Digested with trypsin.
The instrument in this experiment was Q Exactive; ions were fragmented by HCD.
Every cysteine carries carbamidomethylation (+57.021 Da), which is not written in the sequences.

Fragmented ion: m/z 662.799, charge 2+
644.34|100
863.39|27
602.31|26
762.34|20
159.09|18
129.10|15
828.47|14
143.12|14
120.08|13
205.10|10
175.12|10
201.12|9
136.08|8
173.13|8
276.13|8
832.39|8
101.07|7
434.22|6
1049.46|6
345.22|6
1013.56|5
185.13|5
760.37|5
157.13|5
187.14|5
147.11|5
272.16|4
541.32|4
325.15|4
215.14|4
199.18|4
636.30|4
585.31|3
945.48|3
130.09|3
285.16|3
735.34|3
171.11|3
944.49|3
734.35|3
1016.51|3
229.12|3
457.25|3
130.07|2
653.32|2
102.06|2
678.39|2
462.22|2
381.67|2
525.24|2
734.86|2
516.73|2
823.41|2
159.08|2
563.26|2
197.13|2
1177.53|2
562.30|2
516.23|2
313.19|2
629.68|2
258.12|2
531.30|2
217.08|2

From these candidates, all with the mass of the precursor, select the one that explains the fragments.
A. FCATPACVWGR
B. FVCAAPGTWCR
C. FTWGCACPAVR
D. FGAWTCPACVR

D

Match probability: 99%
Fragment annotation: 175.12 -> y1 +R, 434.22 -> y3 +CV, 602.31 -> y5 +PA, 762.34 -> y6 +C, 381.67 -> y6++, 863.39 -> y7 +T, 1049.46 -> y8 +W, 525.24 -> y8++, 1177.53 -> y10 +GA, 205.10 -> b2 +FG, 276.13 -> b3 +A, 462.22 -> b4 +W, 563.26 -> b5 +T, 516.23 -> y8-H2O++, 516.73 -> y8-NH3++, 258.12 -> b3-H2O, 120.08 -> F immonium, 159.09 -> W immonium